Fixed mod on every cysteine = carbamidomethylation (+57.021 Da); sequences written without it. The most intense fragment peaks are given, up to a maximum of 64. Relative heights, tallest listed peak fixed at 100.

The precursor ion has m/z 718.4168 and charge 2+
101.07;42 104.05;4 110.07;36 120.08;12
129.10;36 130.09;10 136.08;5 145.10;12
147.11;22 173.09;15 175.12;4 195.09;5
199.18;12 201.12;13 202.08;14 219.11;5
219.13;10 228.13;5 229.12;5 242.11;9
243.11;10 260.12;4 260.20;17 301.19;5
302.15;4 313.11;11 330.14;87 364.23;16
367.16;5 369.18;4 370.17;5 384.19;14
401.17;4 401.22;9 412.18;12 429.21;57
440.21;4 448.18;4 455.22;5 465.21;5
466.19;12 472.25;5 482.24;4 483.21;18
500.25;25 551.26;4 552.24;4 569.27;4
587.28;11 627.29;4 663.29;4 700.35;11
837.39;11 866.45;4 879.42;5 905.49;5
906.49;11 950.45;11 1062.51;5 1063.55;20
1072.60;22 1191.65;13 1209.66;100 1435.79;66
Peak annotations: 147.11 [y1]; 260.20 [y2]; 1072.60 [y10]; 1209.66 [y11]; 364.23 [b3]; 879.42 [b8]; 440.21 [b8++]; 1063.55 [b10]; 129.10 [y1-H2O]; 130.09 [y1-NH3]; 1191.65 [y11-H2O]; 199.18 [a2]; 101.07 [imm. Q]; 110.07 [imm. H]
Match: IIHGSEQNIAIIK
Est. probability: 99%
Modified residues: none | Chemical formula: C64H110N18O19 | Matched intensity: 38% | Backbone bonds with an ion: 6 of 12 | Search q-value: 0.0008 | Protein: Uncharacterized protein (NEMVEDRAFT_v1g225518, A7TD61) | Protein positions: 31-43 | Observed mass: 1434.819 Da

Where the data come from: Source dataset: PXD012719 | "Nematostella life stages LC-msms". Derived from Nematostella vectensis. Cleaved with trypsin. Measured on Q Exactive. The software merged each recognised isotope cluster into one peak at charge 1.